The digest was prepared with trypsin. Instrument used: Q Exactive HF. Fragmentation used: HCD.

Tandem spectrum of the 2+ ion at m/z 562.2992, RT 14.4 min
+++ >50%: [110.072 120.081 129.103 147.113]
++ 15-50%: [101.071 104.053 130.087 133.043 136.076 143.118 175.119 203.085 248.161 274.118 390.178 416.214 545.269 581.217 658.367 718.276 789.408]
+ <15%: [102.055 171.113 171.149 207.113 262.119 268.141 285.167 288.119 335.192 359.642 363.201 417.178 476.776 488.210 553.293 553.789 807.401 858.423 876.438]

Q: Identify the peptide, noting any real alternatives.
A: QRPLYMSTK
Confidence: confident, 99%

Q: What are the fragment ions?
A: y1 +K = 147.113 | y2 +T = 248.161 | y3 +S = 335.192 | b2 +QR = 285.167 | b5 +PLY = 658.367 | b6 +M = 789.408 | b7 +S = 876.438 | y1-H2O = 129.103 | y1-NH3 = 130.087 | b2-NH3 = 268.141 | b7-H2O = 858.423 | a1 = 101.071 | parent-H2O(2+) = 553.293 | parent-NH3(2+) = 553.789 | Imm-M = 104.053 | Imm-Y = 136.076

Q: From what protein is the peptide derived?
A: Isocitrate dehydrogenase [NADP] (LOC116303639, A0A6P8IQ88, Actinia tenebrosa), residues 241 to 249.

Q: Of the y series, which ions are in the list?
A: y1, y2 and y3.

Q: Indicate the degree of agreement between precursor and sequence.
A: We calculate m/z 562.3001, so the error is -1.5 ppm.